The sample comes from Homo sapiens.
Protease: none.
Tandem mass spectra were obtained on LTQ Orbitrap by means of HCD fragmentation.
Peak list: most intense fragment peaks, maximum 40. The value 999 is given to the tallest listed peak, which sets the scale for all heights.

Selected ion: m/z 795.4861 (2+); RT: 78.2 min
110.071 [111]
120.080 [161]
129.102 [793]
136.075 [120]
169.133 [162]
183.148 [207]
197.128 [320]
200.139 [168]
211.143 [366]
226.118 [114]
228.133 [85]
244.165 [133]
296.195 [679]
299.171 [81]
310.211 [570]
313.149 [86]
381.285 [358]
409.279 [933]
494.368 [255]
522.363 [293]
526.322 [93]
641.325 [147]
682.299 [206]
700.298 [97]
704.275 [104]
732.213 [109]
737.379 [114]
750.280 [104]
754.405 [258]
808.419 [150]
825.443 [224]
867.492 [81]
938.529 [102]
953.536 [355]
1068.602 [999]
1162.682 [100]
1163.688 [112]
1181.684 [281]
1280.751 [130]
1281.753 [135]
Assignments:
y2: 244.17
y10: 1068.60
y11: 1181.68
y12: 1280.75
b2: 211.14
b3: 310.21
b4: 409.28
b5: 522.36
b11: 1162.68
y9-H2O: 953.54
a2: 183.15
a4: 381.29
a5: 494.37
PV-CO internal: 169.13
PV internal: 197.13
AK internal: 200.14
PQ internal: 226.12
LN internal: 228.13
PVV internal: 296.20
NLA internal: 299.17
PQS internal: 313.15
PQSTLN internal: 641.33
b11 M+1: 1163.69
y12 M+1: 1281.75
Best candidate: LPVVLPQSTLNLAKP
Match confidence: 0.90
Alternative assignments: nothing close
Mods: none | Formula: C74H128N18O20 | Calculated mass: 1588.9552 Da | Error: +1.5 ppm | Share of listed intensity explained: 71% | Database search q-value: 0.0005 | Protein match: Serine protease 23 (PRSS23, O95084) | Protein positions: 37-51 | Neutral mass: 1588.958 Da